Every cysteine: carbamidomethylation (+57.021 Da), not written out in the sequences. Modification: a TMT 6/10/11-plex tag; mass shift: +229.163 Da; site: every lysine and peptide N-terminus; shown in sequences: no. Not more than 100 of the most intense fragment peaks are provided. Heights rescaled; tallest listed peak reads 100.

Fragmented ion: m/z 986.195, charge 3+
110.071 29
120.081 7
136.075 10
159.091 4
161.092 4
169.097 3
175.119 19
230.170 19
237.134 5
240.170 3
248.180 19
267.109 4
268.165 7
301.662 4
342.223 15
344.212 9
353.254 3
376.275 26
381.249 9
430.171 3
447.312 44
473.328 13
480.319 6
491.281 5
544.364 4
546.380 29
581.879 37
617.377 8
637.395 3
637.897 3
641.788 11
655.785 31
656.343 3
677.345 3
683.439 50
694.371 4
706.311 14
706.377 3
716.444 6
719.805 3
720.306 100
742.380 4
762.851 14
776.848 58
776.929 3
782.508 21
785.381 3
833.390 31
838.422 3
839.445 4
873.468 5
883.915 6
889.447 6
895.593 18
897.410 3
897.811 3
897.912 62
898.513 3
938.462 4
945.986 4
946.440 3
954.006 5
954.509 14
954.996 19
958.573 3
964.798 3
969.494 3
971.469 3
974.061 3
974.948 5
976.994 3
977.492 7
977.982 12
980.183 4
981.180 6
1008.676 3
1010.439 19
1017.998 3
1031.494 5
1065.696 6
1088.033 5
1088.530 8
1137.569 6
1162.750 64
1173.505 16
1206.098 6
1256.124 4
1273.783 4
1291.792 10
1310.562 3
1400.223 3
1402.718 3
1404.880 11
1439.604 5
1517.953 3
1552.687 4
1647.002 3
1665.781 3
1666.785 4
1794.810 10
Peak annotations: immonium H 110.07 | immonium F 120.08 | immonium Y 136.08 | immonium W 159.09 | intact tag 230.17 | VH internal 237.13 | HE internal 267.11 | PGI internal 268.17 | y4(2+) 342.22 | b1 344.21 | y1 376.28 | PGIL internal 381.25 | YHE internal 430.17 | y2 447.31 | PGILV internal 480.32 | b2 491.28 | y3 546.38 | y9(2+) 581.88 | PGILVH internal 617.38 | y10-18(2+) 637.40 | y10-18(2+) 13C 637.90 | b8(2+) 655.79 | b4 677.35 | y4 683.44 | b9(2+) 720.31 | b10(2+) 776.85 | y5 782.51 | b11(2+) 833.39 | y6 895.59 | b12(2+) 897.91 | b13(2+) 946.44 | y15(2+) 974.06 | b14(2+) 974.95 | precursor-18(3+) 980.18 | y7 1008.68 | b6 1010.44 | b15(2+) 1031.49 | y8 1065.70 | b16(2+) 1088.03 | b16(2+) 13C 1088.53 | b17(2+) 1137.57 | y9 1162.75 | b7 1173.51 | b18(2+) 1206.10 | y10-18 1273.78 | y10 1291.79 | b8 1310.56 | y11 1404.88 | b9 1439.60 | y12 1517.95 | b10 1552.69 | y13 1647.00 | b11 1665.78 | b11 13C 1666.79 | b12 1794.81
Ranked matches:
#1 NFGEW(diox)DYHEILEPGILVHVAK, 0.90
Mods: dioxidation on W5
Theoretical neutral mass: 2955.5536 Da
Share of listed intensity explained: 76%
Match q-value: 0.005
Order not fixed by the main ion series: G3-E4, W5-D6

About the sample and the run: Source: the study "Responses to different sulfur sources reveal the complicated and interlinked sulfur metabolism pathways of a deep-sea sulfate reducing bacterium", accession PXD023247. Sample origin: Oceanidesulfovibrio marinus. The sample: run type: fraction series; strain: CS1; material: cells. Proteins were cut into peptides with trypsin. The measurements used Q Exactive Plus as the mass spectrometer and HCD for fragmentation.